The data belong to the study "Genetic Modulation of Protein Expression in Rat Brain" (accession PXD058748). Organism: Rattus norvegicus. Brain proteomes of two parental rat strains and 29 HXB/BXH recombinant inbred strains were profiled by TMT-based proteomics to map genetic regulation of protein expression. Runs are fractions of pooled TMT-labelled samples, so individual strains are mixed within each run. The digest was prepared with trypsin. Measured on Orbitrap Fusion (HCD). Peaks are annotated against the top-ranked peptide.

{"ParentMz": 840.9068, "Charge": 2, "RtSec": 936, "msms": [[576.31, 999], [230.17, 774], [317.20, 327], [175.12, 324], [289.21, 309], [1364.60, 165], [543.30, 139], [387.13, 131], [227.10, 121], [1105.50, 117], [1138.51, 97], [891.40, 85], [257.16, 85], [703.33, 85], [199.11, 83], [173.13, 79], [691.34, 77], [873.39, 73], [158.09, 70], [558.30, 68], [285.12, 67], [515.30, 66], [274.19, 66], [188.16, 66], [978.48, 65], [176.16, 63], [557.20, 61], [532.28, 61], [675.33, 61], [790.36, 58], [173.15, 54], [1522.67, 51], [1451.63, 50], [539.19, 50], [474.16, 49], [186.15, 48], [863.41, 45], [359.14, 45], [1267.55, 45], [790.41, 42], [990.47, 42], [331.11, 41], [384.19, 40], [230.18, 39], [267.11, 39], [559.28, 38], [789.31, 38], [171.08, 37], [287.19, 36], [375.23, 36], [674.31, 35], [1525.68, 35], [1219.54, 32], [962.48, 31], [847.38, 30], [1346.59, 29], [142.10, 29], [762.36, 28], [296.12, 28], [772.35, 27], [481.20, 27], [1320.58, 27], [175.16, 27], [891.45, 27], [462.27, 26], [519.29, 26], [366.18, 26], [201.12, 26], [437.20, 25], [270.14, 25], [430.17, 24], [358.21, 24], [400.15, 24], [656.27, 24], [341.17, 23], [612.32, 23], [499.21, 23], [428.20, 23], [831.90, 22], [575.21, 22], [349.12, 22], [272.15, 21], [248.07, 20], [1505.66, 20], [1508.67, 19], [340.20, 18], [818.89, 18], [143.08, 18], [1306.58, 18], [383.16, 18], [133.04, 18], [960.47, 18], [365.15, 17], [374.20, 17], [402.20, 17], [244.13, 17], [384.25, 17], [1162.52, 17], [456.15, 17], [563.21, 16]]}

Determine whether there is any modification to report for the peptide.
Yes, modified as follows: a TMT 6/10/11-plex tag on the N-terminus and carbamidomethylation on C4.

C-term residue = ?
Arginine (R)

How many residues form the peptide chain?
14 residues.

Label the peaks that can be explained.
y6 576.31; tag ion 230.17; b1 317.20; y1 175.12; a1 289.21; y13 1364.60; b3 543.30; PEC[+57.0215] internal 387.13; PE internal 227.10; b8 1105.50; y11 1138.51; b6 891.40; y2-NH3 257.16; b4 703.33; PE-CO internal 199.11; TV-CO internal 173.13; y7 691.34; b6-H2O 873.39; y1-NH3 158.09; y6-H2O 558.30; a3 515.30; y2 274.19; y10 978.48; a4 675.33; b5 790.36; PEC[+57.0215]S internal 474.16; a6 863.41; y12 1267.55; y8 790.41; b7 990.47; C[+57.0215]ST-H2O internal 331.11; y6-NH3 559.28; y3 375.23; y7-NH3 674.31; b10 1219.54; a7 962.48; y13-H2O 1346.59; a5 762.36; b5-H2O 772.35; y9 891.45; y4 462.27; y5 519.29; TV internal 201.12; y3-NH3 358.21; parent-H2O++ 831.90; PEC[+57.0215]ST internal 575.21; C[+57.0215]ST internal 349.12; C[+57.0215]S internal 248.07; b11 1306.58; Imm-C(cam) 133.04; y10-H2O 960.47; b9 1162.52

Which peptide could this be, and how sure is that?
- [+229.1629]-SPEC[+57.0215]STVDGGSTVR [99%]

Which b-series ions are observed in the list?
b1, b3, b4, b5, b6, b7, b8, b9, b10 and b11.

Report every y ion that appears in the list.
y1, y2, y3, y4, y5, y6, y7, y8, y9, y10, y11, y12 and y13.

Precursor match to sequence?
The calculated m/z equals 840.9067; accordingly, the error equals +0.2 ppm.

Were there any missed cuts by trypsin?
Zero.